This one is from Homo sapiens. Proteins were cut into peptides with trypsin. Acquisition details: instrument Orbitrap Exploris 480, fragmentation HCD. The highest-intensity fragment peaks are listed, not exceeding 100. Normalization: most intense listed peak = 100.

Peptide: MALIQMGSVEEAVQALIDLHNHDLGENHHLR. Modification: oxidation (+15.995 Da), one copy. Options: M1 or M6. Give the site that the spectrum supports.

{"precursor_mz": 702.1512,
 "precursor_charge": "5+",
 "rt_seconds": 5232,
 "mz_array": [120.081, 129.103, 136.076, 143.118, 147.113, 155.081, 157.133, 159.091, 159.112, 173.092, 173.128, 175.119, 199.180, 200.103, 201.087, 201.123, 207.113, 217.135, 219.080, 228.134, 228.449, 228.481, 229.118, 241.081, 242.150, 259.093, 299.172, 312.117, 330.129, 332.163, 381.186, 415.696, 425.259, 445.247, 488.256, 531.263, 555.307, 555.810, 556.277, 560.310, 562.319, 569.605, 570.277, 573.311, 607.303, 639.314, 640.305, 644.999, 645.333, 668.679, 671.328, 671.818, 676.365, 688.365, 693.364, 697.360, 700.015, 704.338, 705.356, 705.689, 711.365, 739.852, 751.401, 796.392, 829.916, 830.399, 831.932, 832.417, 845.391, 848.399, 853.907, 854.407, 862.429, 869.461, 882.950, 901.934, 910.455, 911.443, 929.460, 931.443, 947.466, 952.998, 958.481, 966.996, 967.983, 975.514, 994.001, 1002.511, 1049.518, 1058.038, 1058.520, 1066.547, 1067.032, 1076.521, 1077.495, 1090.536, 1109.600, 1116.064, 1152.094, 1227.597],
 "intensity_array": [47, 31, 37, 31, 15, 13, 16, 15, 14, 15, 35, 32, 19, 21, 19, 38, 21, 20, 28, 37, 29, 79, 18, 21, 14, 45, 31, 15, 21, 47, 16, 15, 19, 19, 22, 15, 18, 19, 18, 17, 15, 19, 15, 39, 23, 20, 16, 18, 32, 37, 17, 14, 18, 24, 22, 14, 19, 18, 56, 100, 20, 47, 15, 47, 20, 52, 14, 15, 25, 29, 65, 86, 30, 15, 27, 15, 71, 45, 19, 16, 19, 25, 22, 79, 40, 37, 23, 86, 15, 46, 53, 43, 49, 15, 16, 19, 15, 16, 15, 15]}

b2 at 219.080, b3 at 332.163 and b5 at 573.311 can be explained by M1 but not by M6. Site assignment: M1 (M(+15.99)ALIQMGSVEEAVQALIDLHNHDLGENHHLR).

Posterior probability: 0.99
Identified fragments:
- 155.081: b2-CH4SO
- 173.092: internal EA-CO
- 175.119: y1
- 200.103: internal QA
- 201.087: internal EA
- 201.123: internal VE-CO
- 219.080: b2
- 228.134: internal VQ
- 229.118: internal VE
- 241.081: internal EE-H2O
- 242.150: internal IQ
- 259.093: internal EE
- 299.172: internal AVQ
- 312.117: internal EEA-H2O
- 330.129: internal EEA
- 332.163: b3
- 425.259: y3
- 445.247: b4
- 488.256: y8++
- 531.263: y13+++
- 555.307: b5-H2O
- 556.277: b5-NH3
- 562.319: y4
- 569.605: y14+++
- 573.311: b5
- 607.303: y15+++
- 644.999: y16+++
- 645.333: y16+++ isotope
- 668.679: y17+++
- 671.328: y11++
- 676.365: y5
- 704.338: b6
- 711.365: y18+++
- 739.852: y12++
- 796.392: y13++
- 830.399: b8-H2O
- 845.391: y7-NH3
- 848.399: b8
- 853.907: y14++
- 854.407: y14++ isotope
- 862.429: y7
- 901.934: y15-NH3++
- 910.455: y15++
- 929.460: b9-H2O
- 947.466: b9
- 958.481: y8-NH3
- 966.996: y16++
- 975.514: y8
- 994.001: y17-NH3++
- 1002.511: y17++
- 1058.038: y18-NH3++
- 1058.520: b10-H2O
- 1066.547: y18++
- 1076.521: b10
- 1090.536: y9
- 1116.064: y19++
- 1227.597: y10